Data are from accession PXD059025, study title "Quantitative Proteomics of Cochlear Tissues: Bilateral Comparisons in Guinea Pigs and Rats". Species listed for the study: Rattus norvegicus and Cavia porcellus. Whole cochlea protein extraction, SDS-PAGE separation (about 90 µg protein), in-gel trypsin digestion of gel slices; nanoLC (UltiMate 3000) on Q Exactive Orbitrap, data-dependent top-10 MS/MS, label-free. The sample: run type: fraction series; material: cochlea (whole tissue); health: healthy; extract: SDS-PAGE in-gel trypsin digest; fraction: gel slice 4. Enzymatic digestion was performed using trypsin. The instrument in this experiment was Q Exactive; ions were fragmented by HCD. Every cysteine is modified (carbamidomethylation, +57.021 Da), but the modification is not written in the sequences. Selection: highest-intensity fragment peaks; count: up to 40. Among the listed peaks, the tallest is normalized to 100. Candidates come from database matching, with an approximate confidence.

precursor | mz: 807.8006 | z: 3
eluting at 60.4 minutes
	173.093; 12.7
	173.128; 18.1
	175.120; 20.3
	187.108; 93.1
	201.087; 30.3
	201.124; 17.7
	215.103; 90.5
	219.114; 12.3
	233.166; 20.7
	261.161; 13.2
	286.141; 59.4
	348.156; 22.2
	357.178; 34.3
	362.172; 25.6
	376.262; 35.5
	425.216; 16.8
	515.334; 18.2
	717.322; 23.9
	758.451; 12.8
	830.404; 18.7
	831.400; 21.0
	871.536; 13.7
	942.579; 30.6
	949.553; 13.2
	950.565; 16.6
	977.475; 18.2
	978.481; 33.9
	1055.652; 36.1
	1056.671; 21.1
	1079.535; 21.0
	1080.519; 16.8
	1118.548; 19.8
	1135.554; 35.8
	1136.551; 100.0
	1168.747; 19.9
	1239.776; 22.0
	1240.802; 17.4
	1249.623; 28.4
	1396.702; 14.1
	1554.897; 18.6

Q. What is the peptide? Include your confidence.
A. DVAAIAGGLVDAEALIALKDLLNR (0.99)

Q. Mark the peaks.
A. 173.093 internal-AE-CO; 175.120 y1; 187.108 a2; 201.087 internal-AE; 215.103 b2; 286.141 b3; 357.178 b4; 515.334 y4; 758.451 y6; 871.536 y7; 942.579 y8; 1055.652 y9; 1168.747 y10; 1239.776 y11; 1554.897 y14

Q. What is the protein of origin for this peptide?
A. NADH-ubiquinone oxidoreductase 75 kDa subunit, mitochondrial (NDUFS1, H0V5Q8, Cavia porcellus), residues 338 to 361.

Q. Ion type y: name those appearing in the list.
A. y1, y4, y6, y7, y8, y9, y10, y11 and y14.

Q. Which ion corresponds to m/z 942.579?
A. m/z 942.579 is y8: the last 8 residues (ALKDLLNR), charge 1+.